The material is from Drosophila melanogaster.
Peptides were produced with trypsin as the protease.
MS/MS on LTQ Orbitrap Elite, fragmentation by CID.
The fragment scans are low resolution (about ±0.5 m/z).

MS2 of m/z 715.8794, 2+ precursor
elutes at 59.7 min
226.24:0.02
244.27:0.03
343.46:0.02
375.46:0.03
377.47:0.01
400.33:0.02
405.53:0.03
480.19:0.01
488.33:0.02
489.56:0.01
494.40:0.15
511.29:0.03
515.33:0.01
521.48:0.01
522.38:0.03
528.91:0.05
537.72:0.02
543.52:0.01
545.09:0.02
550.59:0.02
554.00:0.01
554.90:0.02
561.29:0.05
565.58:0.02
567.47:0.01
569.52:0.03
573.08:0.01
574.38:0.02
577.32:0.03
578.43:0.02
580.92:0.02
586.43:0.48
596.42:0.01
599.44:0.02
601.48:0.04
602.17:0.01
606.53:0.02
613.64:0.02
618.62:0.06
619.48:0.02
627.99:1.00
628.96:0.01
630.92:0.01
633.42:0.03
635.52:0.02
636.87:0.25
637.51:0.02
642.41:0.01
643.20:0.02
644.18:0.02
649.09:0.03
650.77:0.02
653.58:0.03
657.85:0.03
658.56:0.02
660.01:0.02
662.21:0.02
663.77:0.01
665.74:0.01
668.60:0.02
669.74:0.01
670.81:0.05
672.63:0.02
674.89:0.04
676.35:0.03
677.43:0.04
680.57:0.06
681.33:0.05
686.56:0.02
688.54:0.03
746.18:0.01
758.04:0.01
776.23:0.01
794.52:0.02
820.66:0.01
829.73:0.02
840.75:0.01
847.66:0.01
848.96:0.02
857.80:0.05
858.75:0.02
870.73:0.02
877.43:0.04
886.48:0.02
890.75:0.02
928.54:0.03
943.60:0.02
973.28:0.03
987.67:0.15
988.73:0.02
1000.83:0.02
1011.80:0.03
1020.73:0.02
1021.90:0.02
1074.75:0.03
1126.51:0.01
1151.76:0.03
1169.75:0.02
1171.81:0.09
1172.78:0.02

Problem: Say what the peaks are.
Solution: y12-H2O++ at 627.99; y11++ at 586.43; y12++ at 636.87; y9+ at 987.67; y9++ at 494.40; y11+ at 1171.81; y2+ at 244.27; y10+ at 1074.75; y9+ iso1 at 988.73; b12-H2O+ at 1169.75; y11+ iso1 at 1172.78

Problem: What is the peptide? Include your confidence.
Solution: ASTPSPSEIFAVPK (prob. 99%)

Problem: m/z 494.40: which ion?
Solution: Peak m/z 494.40 -> y9++: the last 9 residues (PSEIFAVPK), charge 2+.

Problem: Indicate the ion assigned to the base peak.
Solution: What appears at m/z 627.99 is y12-H2O++, namely the last 12 residues (TPSPSEIFAVPK), charge 2+ after loss of water.